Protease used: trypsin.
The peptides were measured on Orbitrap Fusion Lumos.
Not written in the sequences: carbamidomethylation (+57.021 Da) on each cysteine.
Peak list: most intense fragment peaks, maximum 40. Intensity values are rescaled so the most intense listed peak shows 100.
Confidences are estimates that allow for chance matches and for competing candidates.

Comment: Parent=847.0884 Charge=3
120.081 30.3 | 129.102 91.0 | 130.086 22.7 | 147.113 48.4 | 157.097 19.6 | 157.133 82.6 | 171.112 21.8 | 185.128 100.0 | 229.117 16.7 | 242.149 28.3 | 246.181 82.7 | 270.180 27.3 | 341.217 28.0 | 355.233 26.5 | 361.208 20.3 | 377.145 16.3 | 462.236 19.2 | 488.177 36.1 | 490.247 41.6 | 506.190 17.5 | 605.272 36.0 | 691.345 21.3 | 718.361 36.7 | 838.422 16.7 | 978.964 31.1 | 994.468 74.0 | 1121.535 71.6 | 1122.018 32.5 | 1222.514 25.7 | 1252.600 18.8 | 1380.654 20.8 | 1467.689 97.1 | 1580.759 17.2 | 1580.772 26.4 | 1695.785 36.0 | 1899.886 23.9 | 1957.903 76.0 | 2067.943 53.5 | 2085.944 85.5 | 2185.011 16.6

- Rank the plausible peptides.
  LAIGVEGGFDLSEEKFELDEDVK
Est. probability: 0.99

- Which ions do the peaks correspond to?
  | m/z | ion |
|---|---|
| 147.113 | y(1) |
| 246.181 | y(2) |
| 361.208 | y(3) |
| 490.247 | y(4) |
| 605.272 | y(5) |
| 718.361 | y(6) |
| 994.468 | y(8) |
| 1380.654 | y(11) |
| 1467.689 | y(12) |
| 1580.772 | y(13) |
| 1695.785 | y(14) |
| 1899.886 | y(16) |
| 978.964 | y(17)^2+ |
| 2085.944 | y(18) |
| 2185.011 | y(19) |
| 1121.535 | y(20)^2+ |
| 185.128 | b(2) |
| 355.233 | b(4) |
| 129.102 | y(1)-18 |
| 130.086 | y(1)-17 |
| 2067.943 | y(18)-18 |
| 838.422 | b(16)-17^2+ |
| 157.133 | a(2) |
| 157.097 | GV internal |
| 171.112 | IG internal |
| 229.117 | VE internal |
| 242.149 | AIG internal |
| 270.180 | IGV internal |
| 341.217 | AIGV internal |
| 377.145 | GGFD internal |
| 120.081 | immonium F |

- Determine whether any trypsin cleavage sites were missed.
  1, on the C-terminal side of K15.